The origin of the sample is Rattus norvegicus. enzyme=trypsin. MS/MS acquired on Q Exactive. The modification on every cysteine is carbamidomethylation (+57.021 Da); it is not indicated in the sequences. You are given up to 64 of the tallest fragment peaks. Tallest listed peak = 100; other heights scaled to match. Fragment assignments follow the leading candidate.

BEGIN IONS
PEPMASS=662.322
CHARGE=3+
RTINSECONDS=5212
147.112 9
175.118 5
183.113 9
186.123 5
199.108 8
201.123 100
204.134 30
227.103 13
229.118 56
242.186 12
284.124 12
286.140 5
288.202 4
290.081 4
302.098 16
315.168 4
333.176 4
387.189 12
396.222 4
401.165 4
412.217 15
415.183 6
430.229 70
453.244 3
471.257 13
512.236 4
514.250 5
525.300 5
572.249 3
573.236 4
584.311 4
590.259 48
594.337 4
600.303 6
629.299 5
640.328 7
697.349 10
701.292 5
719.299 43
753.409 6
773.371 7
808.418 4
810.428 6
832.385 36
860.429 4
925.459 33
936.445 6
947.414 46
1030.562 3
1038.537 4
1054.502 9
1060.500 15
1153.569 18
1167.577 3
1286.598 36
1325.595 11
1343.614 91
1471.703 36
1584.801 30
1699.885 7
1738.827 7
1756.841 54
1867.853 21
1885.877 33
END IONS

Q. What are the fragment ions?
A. y1 (147.112); y2-18 (186.123); int. PE-28 (199.108); a2 (201.123); y2 (204.134); int. PE (227.103); b2 (229.118); int. LK (242.186); int. GPE (284.124); b3 (286.140); int. EC (290.081); int. EGD (302.098); y3-18 (315.168); y3 (333.176); b4 (401.165); y4-18 (412.217); int. EGDL (415.183); y4 (430.229); b5 (514.250); y5-18 (572.249); y5-17 (573.236); y5 (590.259); y17(3+) (629.299); y6-18 (701.292); y6 (719.299); y7 (832.385); b9 (925.459); y8 (947.414); b10 (1038.537); y9 (1060.500); b11 (1153.569); y11 (1286.598); y12-18 (1325.595); y12 (1343.614); y13 (1471.703); y14 (1584.801); y16-18 (1738.827); y16 (1756.841); y17-18 (1867.853); y17 (1885.877)

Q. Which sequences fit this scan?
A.
1. VEGDLKGPEIDIECPEGK [firm, 99%]